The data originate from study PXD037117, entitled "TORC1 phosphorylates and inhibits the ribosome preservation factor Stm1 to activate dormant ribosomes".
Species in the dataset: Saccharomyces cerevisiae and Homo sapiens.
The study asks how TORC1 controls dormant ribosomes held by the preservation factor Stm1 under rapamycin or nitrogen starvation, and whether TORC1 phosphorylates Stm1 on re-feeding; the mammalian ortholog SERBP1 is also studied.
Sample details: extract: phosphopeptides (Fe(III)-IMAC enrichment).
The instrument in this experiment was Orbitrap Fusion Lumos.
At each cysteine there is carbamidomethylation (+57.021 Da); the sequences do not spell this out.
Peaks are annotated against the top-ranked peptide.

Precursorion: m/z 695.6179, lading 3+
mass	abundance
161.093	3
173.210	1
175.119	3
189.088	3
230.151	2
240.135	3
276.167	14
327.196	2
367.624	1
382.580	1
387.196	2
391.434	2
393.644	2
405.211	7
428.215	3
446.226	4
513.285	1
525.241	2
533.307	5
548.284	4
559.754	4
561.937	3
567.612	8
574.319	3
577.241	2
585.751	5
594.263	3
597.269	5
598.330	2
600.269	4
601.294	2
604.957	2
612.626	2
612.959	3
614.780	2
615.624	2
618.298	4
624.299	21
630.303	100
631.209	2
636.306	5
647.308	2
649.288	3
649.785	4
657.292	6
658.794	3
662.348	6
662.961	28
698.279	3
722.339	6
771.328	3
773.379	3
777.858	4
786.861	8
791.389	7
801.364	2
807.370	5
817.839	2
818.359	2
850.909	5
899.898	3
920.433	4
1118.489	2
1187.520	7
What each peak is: [(161.09, "a2"), (175.12, "y1"), (189.09, "b2"), (276.17, "y2"), (387.20, "y3-H2O"), (405.21, "y3"), (428.22, "b4-H2O"), (446.23, "b4"), (525.24, "y8^2"), (533.31, "y4"), (559.75, "y9-H3PO4^2"), (574.32, "b5"), (662.35, "y5"), (662.96, "precursor-H3PO4^3"), (771.33, "y12-H3PO4^2"), (773.38, "y6-H2O"), (791.39, "y6"), (899.90, "y14-H3PO4^2"), (920.43, "y7"), (1118.49, "y9-H3PO4")]
Putative peptide: STKEKQS(ph)S(ph)EEEEKETR, probability 99%
Chemical formula: C76H131N23O41P2; Calculated mass: 2083.8348 Da; Explained intensity: 30%; Bonds covered: 11 of 15